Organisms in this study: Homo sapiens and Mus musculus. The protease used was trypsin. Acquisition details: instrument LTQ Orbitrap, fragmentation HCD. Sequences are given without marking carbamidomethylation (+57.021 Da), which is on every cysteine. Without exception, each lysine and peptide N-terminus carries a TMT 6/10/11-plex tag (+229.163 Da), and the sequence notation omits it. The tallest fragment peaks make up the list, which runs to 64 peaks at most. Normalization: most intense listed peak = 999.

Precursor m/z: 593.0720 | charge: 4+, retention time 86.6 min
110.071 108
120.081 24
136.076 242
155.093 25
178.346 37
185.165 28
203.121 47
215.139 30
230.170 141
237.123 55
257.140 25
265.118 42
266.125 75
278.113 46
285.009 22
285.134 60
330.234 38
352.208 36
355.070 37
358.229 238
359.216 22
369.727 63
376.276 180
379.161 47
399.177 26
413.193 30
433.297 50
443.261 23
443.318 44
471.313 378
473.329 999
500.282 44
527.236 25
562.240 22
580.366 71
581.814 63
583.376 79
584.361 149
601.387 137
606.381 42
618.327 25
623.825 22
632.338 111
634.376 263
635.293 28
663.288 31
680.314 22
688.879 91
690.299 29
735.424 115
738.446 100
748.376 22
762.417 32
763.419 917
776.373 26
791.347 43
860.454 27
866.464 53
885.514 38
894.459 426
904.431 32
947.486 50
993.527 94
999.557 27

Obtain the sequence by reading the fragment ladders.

With a charge of 4+, the precursor at m/z 593.0720 amounts to 2368.259 Da as a neutral molecule.

The y series is read from the C-terminus and starts from water plus a proton (19.018):
y1 376.276: +357.258 = K(+229.16)
y2 473.329: +97.053 = P
y3 601.387: +128.058 = Q
y4 738.446: +137.059 = H
y5 885.514: +147.068 = F
y6 999.557: +114.043 = N
What remains between the final y ion and the whole peptide (MH+)? 1369.71 = residues left unassigned

b-ion series, N-terminus onward, starting at 1.007 (a proton):
b1 358.229: +357.222 = Q with the terminal +229.16
b2 471.313: +113.084 = L/I
b3 634.376: +163.063 = Y
b4 763.419: +129.043 = E
b5 894.459: +131.040 = M
b6 993.527: +99.068 = V

From b 993.527, y 999.557 and the neutral mass: 377.19 = residues left unassigned

Combined: QLYEMV(377.19 Da)NFHQPK. These steps give only the mass of each gap. Mass does not tell L from I, so L stands for either.

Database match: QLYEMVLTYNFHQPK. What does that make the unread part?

377.19 = LTY (calculated 377.195)
Whole peptide: calculated 2368.266 Da, measured 2368.259.

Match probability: 0.99
Fragment assignments: 473.33 is y2, 763.42 is b4, 894.46 is b5, 471.31 is b2, 634.38 is b3, 136.08 is Y immonium, 358.23 is b1, 376.28 is y1, 584.36 is y3-NH3, 230.17 is intact tag, 601.39 is y3, 735.42 is a4, 632.34 is y8²⁺, 110.07 is H immonium, 738.45 is y4, 993.53 is b6, 688.88 is y9²⁺, 583.38 is y3-H2O, 266.13 is internal-HQ, 581.81 is y7²⁺, 369.73 is y4²⁺, 285.13 is internal-FH, 237.12 is internal-TY-CO, 866.46 is a5, 379.16 is internal-TYN, 278.11 is internal-YN, 443.32 is a2, 500.28 is y6²⁺, 265.12 is internal-TY, 606.38 is a3, 330.23 is a1, 885.51 is y5, 413.19 is internal-FHQ, 215.14 is internal-LT, 999.56 is y6, 399.18 is internal-NFH, 527.24 is internal-NFHQ, 257.14 is internal-FH-CO, 120.08 is F immonium, 443.26 is y5²⁺, 562.24 is internal-YNFH, 623.83 is y8-NH3²⁺